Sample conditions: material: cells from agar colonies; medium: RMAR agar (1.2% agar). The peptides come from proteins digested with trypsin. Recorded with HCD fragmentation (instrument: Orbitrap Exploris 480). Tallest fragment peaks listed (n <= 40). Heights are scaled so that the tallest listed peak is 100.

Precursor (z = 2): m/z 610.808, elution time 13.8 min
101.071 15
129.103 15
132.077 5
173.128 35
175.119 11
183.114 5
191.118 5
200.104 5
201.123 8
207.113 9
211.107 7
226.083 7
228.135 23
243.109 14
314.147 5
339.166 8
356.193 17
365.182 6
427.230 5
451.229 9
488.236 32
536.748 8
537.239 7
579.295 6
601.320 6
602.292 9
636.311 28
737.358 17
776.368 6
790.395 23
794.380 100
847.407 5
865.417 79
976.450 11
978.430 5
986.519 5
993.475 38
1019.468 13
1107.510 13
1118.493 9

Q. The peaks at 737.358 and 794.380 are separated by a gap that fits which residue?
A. That is a gap of 57.022, so it matches glycine (G) (residue mass 57.021).

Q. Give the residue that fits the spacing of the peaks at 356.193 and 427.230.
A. With a residue mass of 71.037, alanine (A) matches the gap of 71.037.

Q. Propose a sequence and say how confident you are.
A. INQAGTGQFER - very strong

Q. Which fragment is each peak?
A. 101.071 -> immonium Q, 175.119 -> y1, 200.104 -> int(QA), 211.107 -> b2-NH3, 228.135 -> b2, 243.109 -> int(NQ), 314.147 -> int(NQA), 339.166 -> b3-NH3, 356.193 -> b3, 427.230 -> b4, 451.229 -> y3, 488.236 -> y9-H2O++, 579.295 -> y4, 602.292 -> precursor-NH3++, 636.311 -> y5, 737.358 -> y6, 776.368 -> y7-H2O, 794.380 -> y7, 847.407 -> y8-H2O, 865.417 -> y8, 976.450 -> y9-NH3, 993.475 -> y9, 1107.510 -> y10

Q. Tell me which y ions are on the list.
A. y1, y3, y4, y5, y6, y7, y8, y9 and y10.

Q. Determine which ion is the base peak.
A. m/z 794.380, ion y7, the last 7 residues (GTGQFER), charge 1+.

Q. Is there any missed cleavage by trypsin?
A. There are none.

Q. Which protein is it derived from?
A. FeS assembly protein SufB (Celly_1513, F0R9K5, Cellulophaga lytica), residues 213 to 223.